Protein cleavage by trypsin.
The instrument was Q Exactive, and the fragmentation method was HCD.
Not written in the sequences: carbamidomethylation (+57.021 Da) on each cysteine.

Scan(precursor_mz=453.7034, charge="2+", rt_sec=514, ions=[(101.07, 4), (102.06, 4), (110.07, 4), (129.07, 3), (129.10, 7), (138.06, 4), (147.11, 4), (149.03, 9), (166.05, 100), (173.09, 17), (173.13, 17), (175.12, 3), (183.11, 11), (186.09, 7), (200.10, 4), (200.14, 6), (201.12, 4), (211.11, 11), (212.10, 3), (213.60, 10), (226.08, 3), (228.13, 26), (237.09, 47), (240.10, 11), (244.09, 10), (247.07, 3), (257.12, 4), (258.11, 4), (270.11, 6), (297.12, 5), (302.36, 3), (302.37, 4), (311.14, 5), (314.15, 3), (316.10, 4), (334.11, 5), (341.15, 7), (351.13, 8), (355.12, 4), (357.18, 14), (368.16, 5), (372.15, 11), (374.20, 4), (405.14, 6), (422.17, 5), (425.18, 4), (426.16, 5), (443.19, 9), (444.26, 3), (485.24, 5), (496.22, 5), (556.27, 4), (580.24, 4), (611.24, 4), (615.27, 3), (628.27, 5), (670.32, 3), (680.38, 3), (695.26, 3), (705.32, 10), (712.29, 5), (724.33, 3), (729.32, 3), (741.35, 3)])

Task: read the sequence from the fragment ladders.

With m/z 453.7034 and charge 2+, the precursor has a neutral mass of 905.392 Da.

Reading from the C-terminal end, the y series starts at water plus a proton (19.018):
y1 166.05: +147.03 = M(+15.99)
y2 237.09: +71.04 = A
y3 351.13: +114.04 = N
y4 422.17: +71.04 = A
End of the y ladder to MH+: 484.23 = a stretch of undetermined residues

Reading from the N-terminal end, the b series starts at a proton (1.007):
b2 228.13: +227.12 = a gap consistent with A + R, or L/I + N, or Q + V
b3 357.18: +129.05 = E
b4 485.24: +128.06 = Q
b5 556.27: +71.03 = A
b6 670.32: +114.05 = N
b7 741.35: +71.03 = A
Delta (MH+ - H2O - last b): 147.04 = M(+15.99)

What the steps support is [gap 227.12]EQANAM(+15.99); they leave the rest open.

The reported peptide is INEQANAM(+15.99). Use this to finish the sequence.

- IN: calculated 227.127, observed 227.12
Its calculated mass is 905.391 Da, and the precursor gives 905.392.

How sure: 0.99
Assignments: 166.05 y1, 237.09 y2, 351.13 y3, 422.17 y4, 228.13 b2, 357.18 b3, 485.24 b4, 556.27 b5, 670.32 b6, 741.35 b7, 173.09 y2-CH4SO, 334.11 y3-NH3, 405.14 y4-NH3, 615.27 y6-CH4SO, 729.32 y7-CH4SO, 211.11 b2-NH3, 724.33 b7-NH3, 200.14 a2, 186.09 internal AN, 200.10 internal QA, 226.08 internal NE-H2O, 240.10 internal EQ-H2O, 244.09 internal NE, 257.12 internal ANA, 258.11 internal EQ, 314.15 internal QAN, 372.15 internal NEQ, 443.19 internal NEQA, 101.07 immonium Q, 102.06 immonium E